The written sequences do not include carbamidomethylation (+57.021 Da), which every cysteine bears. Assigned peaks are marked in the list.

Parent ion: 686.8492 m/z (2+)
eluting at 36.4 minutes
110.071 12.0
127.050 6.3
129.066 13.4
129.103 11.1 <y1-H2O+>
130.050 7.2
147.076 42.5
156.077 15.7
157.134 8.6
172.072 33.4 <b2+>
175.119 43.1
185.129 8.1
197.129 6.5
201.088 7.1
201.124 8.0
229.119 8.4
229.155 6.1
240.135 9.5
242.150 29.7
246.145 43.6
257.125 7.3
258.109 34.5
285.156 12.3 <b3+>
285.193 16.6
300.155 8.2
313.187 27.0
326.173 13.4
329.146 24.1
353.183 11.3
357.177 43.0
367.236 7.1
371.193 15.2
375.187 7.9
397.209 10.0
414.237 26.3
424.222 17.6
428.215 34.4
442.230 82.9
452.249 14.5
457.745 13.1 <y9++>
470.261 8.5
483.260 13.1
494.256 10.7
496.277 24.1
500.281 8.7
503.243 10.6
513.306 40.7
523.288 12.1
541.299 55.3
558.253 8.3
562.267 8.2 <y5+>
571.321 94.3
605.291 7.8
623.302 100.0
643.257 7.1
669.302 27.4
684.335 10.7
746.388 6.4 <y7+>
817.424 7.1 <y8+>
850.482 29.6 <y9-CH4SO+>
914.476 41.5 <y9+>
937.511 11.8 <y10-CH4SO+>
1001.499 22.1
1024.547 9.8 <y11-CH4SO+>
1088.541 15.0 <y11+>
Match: GNLSSPAAIM(ox)GNPK (0.85) or GNLSSPAAIMGNP(ox)K (0.05)
Molecular formula: C57H97N17O20S
Monoisotopic mass: 1371.6816 Da
Error: +1.6 ppm
Share of listed intensity explained: 15%
Order taken from the database: G1-N2, A8-I9, M10-K14

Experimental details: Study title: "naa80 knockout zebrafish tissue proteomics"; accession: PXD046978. Origin (species): Danio rerio. Proteins were subjected to digestion with trypsin. MS/MS on Orbitrap Exploris 480, fragmentation by HCD.